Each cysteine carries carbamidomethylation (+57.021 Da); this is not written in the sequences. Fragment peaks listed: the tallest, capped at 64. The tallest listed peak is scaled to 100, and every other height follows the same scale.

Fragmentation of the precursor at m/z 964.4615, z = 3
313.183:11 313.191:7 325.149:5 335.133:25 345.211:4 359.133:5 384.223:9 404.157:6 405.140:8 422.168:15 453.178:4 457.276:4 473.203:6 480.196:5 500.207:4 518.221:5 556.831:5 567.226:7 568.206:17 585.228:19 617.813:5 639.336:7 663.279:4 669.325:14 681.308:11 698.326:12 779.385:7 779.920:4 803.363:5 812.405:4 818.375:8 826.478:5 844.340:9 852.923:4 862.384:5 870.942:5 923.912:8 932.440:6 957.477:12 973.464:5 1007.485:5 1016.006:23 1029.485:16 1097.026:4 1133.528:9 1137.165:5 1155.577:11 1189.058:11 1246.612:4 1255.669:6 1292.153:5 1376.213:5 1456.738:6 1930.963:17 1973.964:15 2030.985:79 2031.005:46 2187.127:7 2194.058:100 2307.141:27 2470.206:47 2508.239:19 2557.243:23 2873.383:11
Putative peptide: NGYSYIYGTGDAATVLYAEDKYDITK
Probability correct: 0.90
Alternative assignments: none
Molecular formula: C131H191N29O45
Theoretical neutral mass: 2890.3549 Da
Error: +2.7 ppm
Intensity explained: 55%
Backbone bonds with an ion: 8 of 25
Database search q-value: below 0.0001
Fragment annotation:
335.133,b3
384.223,y6²⁺
404.157,b4-H2O
405.140,b4-NH3
422.168,b4
567.226,b5-H2O
568.206,b5-NH3
585.228,b5
639.336,y5
698.326,b6
844.340,b7-NH3
1007.485,y19-NH3²⁺
1016.006,y19²⁺
1973.964,y18
2030.985,y19
2194.058,y20
2307.141,y21
2470.206,y22
2557.243,y23

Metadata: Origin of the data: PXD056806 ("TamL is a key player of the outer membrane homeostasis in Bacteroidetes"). The biological source of the sample is Flavobacterium johnsoniae. Experimental condition: medium: CYE medium. Proteins were proteolysed with trypsin. Measured on timsTOF Pro.